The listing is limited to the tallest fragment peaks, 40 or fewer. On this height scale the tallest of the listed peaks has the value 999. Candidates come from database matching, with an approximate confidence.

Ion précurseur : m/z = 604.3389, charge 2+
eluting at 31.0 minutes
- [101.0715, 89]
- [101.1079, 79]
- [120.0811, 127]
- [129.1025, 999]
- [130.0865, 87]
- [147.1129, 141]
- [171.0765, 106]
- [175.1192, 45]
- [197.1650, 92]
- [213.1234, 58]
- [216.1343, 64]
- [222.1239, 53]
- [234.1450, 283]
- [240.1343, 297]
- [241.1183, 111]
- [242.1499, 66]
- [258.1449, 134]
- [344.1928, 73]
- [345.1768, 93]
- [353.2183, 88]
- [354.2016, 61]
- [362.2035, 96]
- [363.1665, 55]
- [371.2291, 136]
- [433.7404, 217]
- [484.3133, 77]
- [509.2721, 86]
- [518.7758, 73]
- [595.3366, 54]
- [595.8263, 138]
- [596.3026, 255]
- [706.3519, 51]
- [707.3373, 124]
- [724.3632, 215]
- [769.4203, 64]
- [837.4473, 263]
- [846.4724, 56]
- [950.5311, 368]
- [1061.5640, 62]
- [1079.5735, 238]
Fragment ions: Q immonium (101.0715), a1 (101.1079), F immonium (120.0811), y1-H2O (129.1025), y1-NH3 (130.0865), y1 (147.1129), y2-H2O (216.1343), y2 (234.1450), b2-H2O (240.1343), b2-NH3 (241.1183), internal LQ (242.1499), b2 (258.1449), y3-H2O (344.1928), y3-NH3 (345.1768), b3-H2O (353.2183), b3-NH3 (354.2016), y3 (362.2035), internal QSF (363.1665), b3 (371.2291), b4 (484.3133), y4 (509.2721), precursor-H2O++ (595.3366), precursor-NH3++ (595.8263), y5 (596.3026), y6-H2O (706.3519), y6-NH3 (707.3373), y6 (724.3632), y7 (837.4473), b7 (846.4724), y8 (950.5311), b9 (1061.5640), y9 (1079.5735)
What it could be: {"KELLQSFQSK": 0.99}
Molecular formula: C54H90N14O17
Bonds covered: 9 of 9
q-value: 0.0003
Protein match: Clusterin (Clu, Q06890)
Location: 341-350
Species: Mus musculus
Neutral mass: 1206.663 Da

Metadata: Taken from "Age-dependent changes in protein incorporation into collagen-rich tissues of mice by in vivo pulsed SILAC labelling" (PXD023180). The sample comes from Mus musculus. Sample conditions: treatment: pulsed SILAC heavy lysine diet. Proteins were subjected to digestion with trypsin. Spectra were acquired by HCD fragmentation.